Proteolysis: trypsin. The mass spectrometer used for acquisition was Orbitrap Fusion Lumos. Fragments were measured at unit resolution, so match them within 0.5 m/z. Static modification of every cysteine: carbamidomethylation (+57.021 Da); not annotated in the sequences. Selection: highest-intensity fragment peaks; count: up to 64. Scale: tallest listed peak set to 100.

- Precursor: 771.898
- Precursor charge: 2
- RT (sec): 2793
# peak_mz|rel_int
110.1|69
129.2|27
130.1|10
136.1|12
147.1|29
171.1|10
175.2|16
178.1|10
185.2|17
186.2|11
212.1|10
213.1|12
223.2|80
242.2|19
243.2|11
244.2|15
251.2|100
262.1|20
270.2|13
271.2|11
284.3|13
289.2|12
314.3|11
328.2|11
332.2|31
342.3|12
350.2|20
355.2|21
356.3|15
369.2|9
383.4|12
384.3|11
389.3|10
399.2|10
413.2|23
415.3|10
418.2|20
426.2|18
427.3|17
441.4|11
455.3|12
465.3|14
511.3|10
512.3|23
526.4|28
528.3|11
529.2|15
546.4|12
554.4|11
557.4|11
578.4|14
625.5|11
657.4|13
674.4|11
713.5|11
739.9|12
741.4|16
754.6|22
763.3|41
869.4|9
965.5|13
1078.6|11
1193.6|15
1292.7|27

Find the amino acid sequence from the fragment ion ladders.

A precursor at m/z 771.898 with charge 2+ means a neutral mass of 1541.781 Da.

y fragments, read from the C-terminus, starting with one water and one proton (19.018):
y1 147.1: +128.1 = K/Q
y2 262.1: +115.0 = D
y 418.2: +156.1 = a mass that would fit R, or G + V
y 546.4: +128.2 = K/Q
y 674.4: +128.0 = K/Q
y 965.5: +291.1 = a mass that would fit C(+57.02) + M, or K/Q + Y
y 1078.6: +113.1 = L/I
y 1193.6: +115.0 = D
y 1292.7: +99.1 = V
Difference between MH+ and the last y ion: 250.1 = a mass that would fit H + L/I, or S + Y

The b ladder begins at 1.007 (a proton) and is read from the N-terminus:
b2 251.2: +250.2 = a mass that would fit H + L/I, or S + Y
b3 350.2: +99.0 = V
b4 465.3: +115.1 = D
b5 578.4: +113.1 = L/I
b6 741.4: +163.0 = Y
b7 869.4: +128.0 = K/Q

Sequence with mass gaps: {250.2}VDLY(K/Q)(K/Q)(K/Q){156.1}D(K/Q). L = Leu or Ile.

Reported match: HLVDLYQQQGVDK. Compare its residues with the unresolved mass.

250.2: HL, 250.143 by calculation
156.1: GV, 156.090 by calculation
Total: 1541.784 Da calculated, 1541.781 Da from the precursor.

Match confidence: 99%
Peak labels:
m/z 129.2: y1-H2O
m/z 136.1: imm Y
m/z 147.1: y1
m/z 223.2: a2
m/z 244.2: y2-H2O
m/z 251.2: b2
m/z 262.1: y2
m/z 332.2: b3-H2O
m/z 350.2: b3
m/z 418.2: y4
m/z 465.3: b4
m/z 528.3: y5-H2O
m/z 529.2: y5-NH3
m/z 546.4: y5
m/z 578.4: b5
m/z 674.4: y6
m/z 741.4: b6
m/z 763.3: precursor-H2O²⁺
m/z 869.4: b7
m/z 965.5: y8
m/z 1078.6: y9
m/z 1193.6: y10
m/z 1292.7: y11